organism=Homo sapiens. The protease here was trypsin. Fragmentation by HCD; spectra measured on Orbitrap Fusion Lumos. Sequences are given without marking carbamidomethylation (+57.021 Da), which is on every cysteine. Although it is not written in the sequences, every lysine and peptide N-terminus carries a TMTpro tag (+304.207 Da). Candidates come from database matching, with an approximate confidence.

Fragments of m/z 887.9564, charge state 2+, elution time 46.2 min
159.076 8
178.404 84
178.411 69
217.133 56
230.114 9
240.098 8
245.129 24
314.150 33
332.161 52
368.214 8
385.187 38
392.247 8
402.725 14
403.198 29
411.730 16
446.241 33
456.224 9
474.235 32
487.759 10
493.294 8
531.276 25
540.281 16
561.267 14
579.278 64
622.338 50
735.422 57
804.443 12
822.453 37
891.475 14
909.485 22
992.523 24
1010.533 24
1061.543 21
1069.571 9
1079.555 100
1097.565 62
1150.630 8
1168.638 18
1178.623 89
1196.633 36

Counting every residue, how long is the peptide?
The peptide is 15 residues long.

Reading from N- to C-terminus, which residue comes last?
The residue is serine (S).

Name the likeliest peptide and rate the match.
STELSSTSVPFSAAS
P(correct): 0.99
Not ruled out: n/a

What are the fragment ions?
579.28 [y6] | 392.25 [b1] | 493.29 [b2] | 622.34 [b3] | 735.42 [b4] | 822.45 [b5] | 909.49 [b6] | 1010.53 [b7] | 1097.57 [b8] | 1196.63 [b9] | 159.08 [y2-18] | 230.11 [y3-18] | 561.27 [y6-18] | 804.44 [b5-18] | 891.48 [b6-18] | 992.52 [b7-18] | 1079.56 [b8-18] | 1178.62 [b9-18] | 1069.57 [a8] | 1168.64 [a9] | 217.13 [int PF-28] | 245.13 [int PF] | 314.15 [int PFS-18] | 332.16 [int PFS] | 403.20 [int PFSA] | 474.24 [int PFSAA]